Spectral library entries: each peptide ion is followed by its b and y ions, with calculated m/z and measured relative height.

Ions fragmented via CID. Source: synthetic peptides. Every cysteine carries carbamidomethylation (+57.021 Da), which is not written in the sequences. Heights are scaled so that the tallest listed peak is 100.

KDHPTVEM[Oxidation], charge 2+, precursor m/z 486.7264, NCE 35
166.053/19 (y1)
244.129/13 (b2)
295.096/16 (y2)
339.682/1 (b6(2+))
365.165/1 (y6(2+))
381.188/76 (b3)
394.164/12 (y3)
404.203/11 (b7(2+))
478.241/46 (b4)
495.212/4 (y4)
579.289/9 (b5)
592.265/100 (y5)
678.357/30 (b6)
729.324/15 (y6)
807.400/35 (b7)
844.351/3 (y7)

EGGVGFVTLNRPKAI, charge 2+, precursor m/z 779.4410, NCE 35
244.093/2 (b3)
331.234/1 (y3)
343.161/3 (b4)
400.183/2 (b5)
428.287/19 (y4)
456.785/4 (y8(2+))
506.319/8 (y9(2+))
547.251/11 (b6)
584.388/23 (y5)
608.364/40 (y11(2+))
614.328/19 (b12(2+))
646.320/10 (b7)
657.898/7 (y12(2+))
678.375/14 (b13(2+))
686.409/18 (y13(2+))
698.431/45 (y6)
713.894/60 (b14(2+))
714.920/54 (y14(2+))
747.367/29 (b8)
811.515/27 (y7)
860.451/6 (b9)
912.562/100 (y8)
974.494/4 (b10)
1011.631/56 (y9)
1130.595/26 (b11)
1158.699/13 (y10)
1215.721/24 (y11)
1314.789/1 (y12)
1355.743/1 (b13)

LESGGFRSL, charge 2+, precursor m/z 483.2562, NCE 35
219.134/2 (y2)
243.134/42 (b2)
318.677/1 (y6(2+))
330.166/6 (b3)
362.193/3 (y7(2+))
374.193/1 (b7(2+))
375.235/4 (y3)
387.187/1 (b4)
417.709/5 (b8(2+))
426.714/2 (y8(2+))
444.209/1 (b5)
522.303/4 (y4)
579.325/6 (y5)
591.277/1 (b6)
636.346/12 (y6)
723.378/100 (y7)
747.378/3 (b7)
834.410/2 (b8)
852.421/3 (y8)

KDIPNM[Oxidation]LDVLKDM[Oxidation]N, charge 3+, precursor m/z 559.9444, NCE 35
179.110/2 (b3(2+))
244.129/23 (b2)
262.113/1 (y4(2+))
280.096/2 (y2)
318.655/4 (y5(2+))
357.213/40 (b3)
358.176/36 (b6(2+))
368.189/14 (y6(2+))
395.123/6 (y3)
414.718/20 (b7(2+))
425.702/7 (y7(2+))
454.266/4 (b4)
472.231/28 (b8(2+))
482.244/6 (y8(2+))
521.766/100 (b9(2+))
523.218/78 (y4)
568.309/5 (b5)
578.308/27 (b10(2+))
612.784/5 (y10(2+))
636.302/66 (y5)
642.355/14 (b11(2+))
661.310/41 (y11(2+))
699.869/9 (b12(2+))
715.344/36 (b6)
735.371/31 (y6)
773.386/78 (b13(2+))
775.365/8 (y13(2+))
828.428/10 (b7)
850.398/29 (y7)
943.455/16 (b8)
963.482/6 (y8)
1042.524/7 (b9)
1155.608/1 (b10)
1224.560/1 (y10)

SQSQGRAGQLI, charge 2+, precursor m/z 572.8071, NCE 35
216.098/17 (b2)
245.186/13 (y2)
303.130/4 (b3)
329.206/1 (y6(2+))
358.178/2 (b7(2+))
373.245/2 (y3)
386.688/1 (b8(2+))
421.746/1 (y8(2+))
430.266/3 (y4)
431.188/6 (b4)
450.718/11 (b9(2+))
465.262/11 (y9(2+))
488.210/2 (b5)
501.303/8 (y5)
507.260/100 (b10(2+))
529.291/7 (y10(2+))
644.311/16 (b6)
657.404/5 (y6)
714.426/35 (y7)
715.348/24 (b7)
772.370/5 (b8)
842.484/14 (y8)
900.428/28 (b9)
929.516/42 (y9)
1013.512/2 (b10)

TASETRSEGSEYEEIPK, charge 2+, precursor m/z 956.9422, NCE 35
357.250/5 (y3)
389.167/1 (b4)
460.209/1 (b9(2+))
486.292/7 (y4)
490.214/2 (b5)
526.251/1 (y9(2+))
568.247/2 (b11(2+))
615.335/2 (y5)
634.288/3 (y11(2+))
646.315/5 (b6)
649.778/2 (b12(2+))
712.339/2 (y12(2+))
714.300/7 (b13(2+))
733.348/3 (b7)
762.862/19 (y13(2+))
778.398/15 (y6)
778.821/15 (b14(2+))
827.384/3 (y14(2+))
835.363/3 (b15(2+))
862.390/20 (b8)
870.900/4 (y15(2+))
883.889/2 (b16(2+))
907.441/2 (y7)
919.412/4 (b9)
994.473/1 (y8)
1006.444/5 (b10)
1051.494/9 (y9)
1135.486/23 (b11)
1180.537/1 (y10)
1267.569/4 (y11)
1298.550/10 (b12)
1423.670/1 (y12)
1427.592/14 (b13)
1524.718/1 (y13)
1556.635/34 (b14)
1653.760/1 (y14)
1669.719/100 (b15)
1740.792/1 (y15)

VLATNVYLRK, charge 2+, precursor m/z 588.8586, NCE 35
213.160/14 (b2)
284.197/7 (b3)
303.214/8 (y2)
385.245/3 (b4)
396.740/3 (y6(2+))
416.298/10 (y3)
447.264/21 (y7(2+))
482.782/83 (y8(2+))
499.287/5 (b5)
515.806/5 (b9(2+))
539.324/44 (y9(2+))
579.361/100 (y4)
598.356/3 (b6)
678.430/18 (y5)
761.419/3 (b7)
792.473/30 (y6)
874.503/2 (b8)
893.520/30 (y7)
964.557/58 (y8)
1030.604/12 (b9)
1077.641/2 (y9)

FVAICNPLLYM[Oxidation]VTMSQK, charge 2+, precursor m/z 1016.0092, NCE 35
318.181/7 (b3)
362.203/14 (y3)
431.265/6 (b4)
493.244/12 (y4)
502.233/1 (y8(2+))
591.296/6 (b5)
594.292/22 (y5)
615.317/1 (y10(2+))
663.843/3 (y11(2+))
693.360/12 (y6)
705.339/11 (b6)
720.865/2 (y12(2+))
800.880/9 (y13(2+))
802.392/4 (b7)
840.395/36 (y7)
857.422/26 (y14(2+))
892.941/35 (y15(2+))
915.476/17 (b8)
942.475/1 (y16(2+))
1003.459/71 (y8)
1028.560/11 (b9)
1116.543/32 (y9)
1191.623/14 (b10)
1229.627/6 (y10)
1326.680/100 (y11)
1338.658/6 (b11)
1437.727/11 (b12)
1440.723/46 (y12)
1538.775/6 (b13)
1600.753/45 (y13)
1669.815/7 (b14)
1713.837/5 (y14)
1756.847/2 (b15)
1784.874/3 (y15)
1884.906/1 (b16)

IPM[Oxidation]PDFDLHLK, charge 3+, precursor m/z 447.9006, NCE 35
147.113/1 (y1)
199.132/1 (y3(2+))
211.144/3 (b2)
255.674/18 (y4(2+))
260.197/3 (y2)
313.187/2 (y5(2+))
358.180/1 (b3)
386.721/29 (y6(2+))
397.256/5 (y3)
455.232/1 (b4)
492.761/12 (y8(2+))
510.340/7 (y4)
541.752/4 (b9(2+))
566.279/26 (y9(2+))
570.259/15 (b5)
598.294/3 (b10(2+))
614.805/100 (y10(2+))
625.367/5 (y5)
717.328/2 (b6)
772.435/1 (y6)
832.355/8 (b7)
887.462/1 (y7)
945.439/1 (b8)
984.515/6 (y8)
1082.498/1 (b9)
1131.550/1 (y9)